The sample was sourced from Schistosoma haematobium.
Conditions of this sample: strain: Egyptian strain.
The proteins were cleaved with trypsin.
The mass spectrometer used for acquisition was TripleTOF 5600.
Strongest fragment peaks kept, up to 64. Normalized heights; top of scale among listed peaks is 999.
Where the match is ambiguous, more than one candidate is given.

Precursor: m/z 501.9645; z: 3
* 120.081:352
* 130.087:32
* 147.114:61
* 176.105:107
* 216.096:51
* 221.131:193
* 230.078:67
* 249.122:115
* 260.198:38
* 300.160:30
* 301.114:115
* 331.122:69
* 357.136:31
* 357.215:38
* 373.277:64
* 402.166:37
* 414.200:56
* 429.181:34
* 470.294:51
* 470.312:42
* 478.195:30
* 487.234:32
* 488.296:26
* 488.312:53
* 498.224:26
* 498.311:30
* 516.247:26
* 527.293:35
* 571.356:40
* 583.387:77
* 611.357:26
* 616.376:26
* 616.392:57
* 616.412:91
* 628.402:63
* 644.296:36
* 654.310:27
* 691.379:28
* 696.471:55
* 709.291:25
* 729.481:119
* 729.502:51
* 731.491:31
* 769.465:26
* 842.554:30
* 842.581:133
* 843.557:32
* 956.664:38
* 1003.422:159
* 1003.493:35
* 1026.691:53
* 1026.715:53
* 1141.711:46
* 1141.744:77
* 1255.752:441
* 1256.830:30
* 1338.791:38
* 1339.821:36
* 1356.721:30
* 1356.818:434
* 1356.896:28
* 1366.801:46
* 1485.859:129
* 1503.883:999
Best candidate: FTNDALILKDLIK
Match confidence: 0.99
Other contenders: none
Mods: none
Formula: C70H118N16O20
Monoisotopic mass: 1502.8708 Da
Intensity explained: 69%
Backbone bonds with an ion: 11 of 12
Observed mass: 1502.872 Da
Explained peaks:
* 120.081:352 = F immonium
* 130.087:32 = y1-NH3
* 147.114:61 = y1
* 176.105:107 = ?
* 216.096:51 = internal TN
* 221.131:193 = a2
* 230.078:67 = internal ND
* 249.122:115 = b2
* 260.198:38 = y2
* 300.160:30 = ?
* 301.114:115 = internal NDA
* 331.122:69 = ?
* 357.136:31 = ?
* 357.215:38 = internal LKD
* 373.277:64 = y3
* 402.166:37 = internal TNDA
* 414.200:56 = internal NDAL
* 429.181:34 = ?
* 470.294:51 = y4-H2O
* 470.312:42 = ?
* 478.195:30 = b4
* 487.234:32 = ?
* 488.296:26 = ?
* 488.312:53 = y4
* 498.224:26 = ?
* 498.311:30 = ?
* 516.247:26 = ?
* 527.293:35 = ?
* 571.356:40 = y10(2+)
* 583.387:77 = ?
* 611.357:26 = ?
* 616.376:26 = ?
* 616.392:57 = ?
* 616.412:91 = y5
* 628.402:63 = ?
* 644.296:36 = b6-H2O
* 654.310:27 = ?
* 691.379:28 = ?
* 696.471:55 = ?
* 709.291:25 = ?
* 729.481:119 = y6
* 729.502:51 = ?
* 731.491:31 = ?
* 769.465:26 = ?
* 842.554:30 = ?
* 842.581:133 = y7
* 843.557:32 = ?
* 956.664:38 = ?
* 1003.422:159 = ?
* 1003.493:35 = ?
* 1026.691:53 = y9
* 1026.715:53 = ?
* 1141.711:46 = y10
* 1141.744:77 = ?
* 1255.752:441 = y11
* 1256.830:30 = ?
* 1338.791:38 = y12-H2O
* 1339.821:36 = ?
* 1356.721:30 = ?
* 1356.818:434 = y12
* 1356.896:28 = ?
* 1366.801:46 = ?
* 1485.859:129 = ?
* 1503.883:999 = parent